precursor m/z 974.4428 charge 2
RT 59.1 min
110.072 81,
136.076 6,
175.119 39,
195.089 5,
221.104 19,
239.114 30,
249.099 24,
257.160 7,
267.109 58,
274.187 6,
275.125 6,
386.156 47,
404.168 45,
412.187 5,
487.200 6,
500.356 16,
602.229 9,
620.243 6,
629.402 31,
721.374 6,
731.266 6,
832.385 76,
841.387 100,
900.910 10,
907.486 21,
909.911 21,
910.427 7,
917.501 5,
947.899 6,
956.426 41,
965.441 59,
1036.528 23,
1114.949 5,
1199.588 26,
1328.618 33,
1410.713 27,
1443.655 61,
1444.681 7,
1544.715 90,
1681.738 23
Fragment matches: 175.119 = y1 +R, 274.187 = y2 +V, 500.356 = y4 +LI, 629.402 = y5 +E, 907.486 = y7 +YD, 1036.528 = y8 +E, 1199.588 = y9 +Y, 1328.618 = y10 +E, 1443.655 = y11 +D, 1544.715 = y12 +T, 1681.738 = y13 +H, 841.387 = y13^2, 909.911 = y14^2 +H, 267.109 = b2 +EH, 404.168 = b3 +H, 620.243 = b5 +TD, 257.160 = y2-NH3, 832.385 = y13-H2O^2, 900.910 = y14-H2O^2, 249.099 = b2-H2O, 386.156 = b3-H2O, 487.200 = b4-H2O, 602.229 = b5-H2O, 731.266 = b6-H2O, 239.114 = a2, 965.441 = precursor-H2O^2, 275.125 = int. HH, 110.072 = imm H, 136.076 = imm Y
First choice: EHHTDEYEYDELIVR
Chance of being right: 99%
Mods: none | Formula: C85H122N22O31 | Monoisotopic mass: 1946.8646 Da | Precursor error: +3.3 ppm | Intensity explained: 88% | Backbone bonds with an ion: 12 of 14 | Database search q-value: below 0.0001 | Source protein: Protein-glutamine gamma-glutamyltransferase K (TGM1, P22735) | Location: 128-142 | Residues whose order the peaks leave open: Y9-D10

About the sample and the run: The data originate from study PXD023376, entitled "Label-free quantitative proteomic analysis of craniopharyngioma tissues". This one is from Homo sapiens. Recorded for this sample: material: tumor tissue; clinical group: papillary craniopharyngioma. Cleaved with trypsin. Instrument and fragmentation method: Q Exactive Plus, HCD.